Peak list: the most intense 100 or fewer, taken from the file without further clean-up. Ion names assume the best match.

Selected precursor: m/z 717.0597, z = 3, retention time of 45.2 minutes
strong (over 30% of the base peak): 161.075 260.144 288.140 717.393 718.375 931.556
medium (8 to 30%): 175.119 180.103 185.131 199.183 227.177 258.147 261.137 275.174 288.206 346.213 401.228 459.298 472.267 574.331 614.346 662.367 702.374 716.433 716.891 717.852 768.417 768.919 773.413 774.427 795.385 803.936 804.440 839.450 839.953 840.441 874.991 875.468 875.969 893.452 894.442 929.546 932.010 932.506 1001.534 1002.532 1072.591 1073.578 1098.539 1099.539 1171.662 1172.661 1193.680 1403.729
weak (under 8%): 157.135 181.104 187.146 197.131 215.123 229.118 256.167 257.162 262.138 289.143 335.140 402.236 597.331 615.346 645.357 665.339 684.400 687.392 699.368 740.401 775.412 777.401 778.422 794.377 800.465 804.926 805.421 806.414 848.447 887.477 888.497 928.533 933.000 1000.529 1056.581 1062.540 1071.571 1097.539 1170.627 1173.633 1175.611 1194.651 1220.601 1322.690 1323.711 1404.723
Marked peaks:
y(2)	275.174
y(3)	346.213
y(4)	459.298
y(5)	574.331
y(6)	687.392
y(8)	928.533
y(10)	1193.680
y(10)²⁺	597.331
y(11)	1322.690
y(14)²⁺	768.417
y(15)²⁺	803.936
y(16)²⁺	839.450
y(17)²⁺	874.991
b(2)	288.140
b(3)	401.228
b(4)	472.267
b(6)	614.346
y(2)-H2O	257.162
y(2)-NH3	258.147
y(12)-H2O²⁺	702.374
b(17)-H2O²⁺	893.452
a(1)	161.075
a(2)	260.144
internal-LAA	256.167
b(2) iso1	289.143
b(6) iso1	615.346
y(14)²⁺ iso1	768.919
y(15)²⁺ iso1	804.440
y(16)²⁺ iso1	839.953
Proposed peptide: [Carbamidomethyl]-MVLAAAGGVEHQQLLDLAQK (70%) / anything else (30%)

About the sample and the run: The sample comes from Homo sapiens. The sample: material: kidney biopsy, formalin-fixed paraffin-embedded; clinical group: focal segmental glomerulosclerosis (children). The digestion used trypsin. Fragmentation: HCD; instrument: Q Exactive HF.